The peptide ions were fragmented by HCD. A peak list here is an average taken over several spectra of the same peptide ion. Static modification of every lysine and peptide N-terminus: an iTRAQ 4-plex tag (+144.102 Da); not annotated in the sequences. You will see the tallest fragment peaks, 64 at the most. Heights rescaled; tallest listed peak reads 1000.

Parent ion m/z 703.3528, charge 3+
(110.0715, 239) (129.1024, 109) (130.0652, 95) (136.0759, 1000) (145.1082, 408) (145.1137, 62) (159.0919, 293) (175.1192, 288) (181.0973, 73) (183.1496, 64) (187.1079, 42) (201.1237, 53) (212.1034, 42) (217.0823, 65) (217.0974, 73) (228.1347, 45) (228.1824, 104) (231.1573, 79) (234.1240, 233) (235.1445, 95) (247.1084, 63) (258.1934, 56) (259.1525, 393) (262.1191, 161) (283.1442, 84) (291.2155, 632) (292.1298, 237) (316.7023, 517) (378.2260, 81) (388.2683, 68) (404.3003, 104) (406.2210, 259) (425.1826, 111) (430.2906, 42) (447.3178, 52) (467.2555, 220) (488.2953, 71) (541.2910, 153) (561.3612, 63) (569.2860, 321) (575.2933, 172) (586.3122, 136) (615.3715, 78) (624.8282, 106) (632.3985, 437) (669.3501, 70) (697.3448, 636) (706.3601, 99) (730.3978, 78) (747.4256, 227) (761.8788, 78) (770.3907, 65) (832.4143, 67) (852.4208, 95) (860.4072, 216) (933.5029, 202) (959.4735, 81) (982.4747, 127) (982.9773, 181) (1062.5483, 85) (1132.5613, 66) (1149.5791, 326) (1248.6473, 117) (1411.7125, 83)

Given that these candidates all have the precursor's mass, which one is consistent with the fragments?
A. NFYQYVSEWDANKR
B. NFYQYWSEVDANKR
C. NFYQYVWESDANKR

Option A, NFYQYVSEWDANKR.

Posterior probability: 0.99
Marked peaks: imm. Y at 136.08, cleaved tag at 145.11, imm. W at 159.09, y1 at 175.12, VS internal at 187.11, SE internal at 217.08, a1 at 231.16, b1 at 259.15, YQ internal at 292.13, y4^2 at 316.70, a2 at 378.23, b2 at 406.22, y2-NH3 at 430.29, y2 at 447.32, y6^2 at 467.26, a3 at 541.29, y3 at 561.36, b3 at 569.29, y8^2 at 575.29, y4-NH3 at 615.37, y9^2 at 624.83, y4 at 632.40, a4 at 669.35, b4 at 697.34, y10^2 at 706.36, y5-NH3 at 730.40, y5 at 747.43, y11-NH3^2 at 761.88, y11^2 at 770.39, a5 at 832.41, b5 at 860.41, y6 at 933.50, b6 at 959.47, y7 at 1062.55, y8-NH3 at 1132.56, y8 at 1149.58, y9 at 1248.65, y10 at 1411.71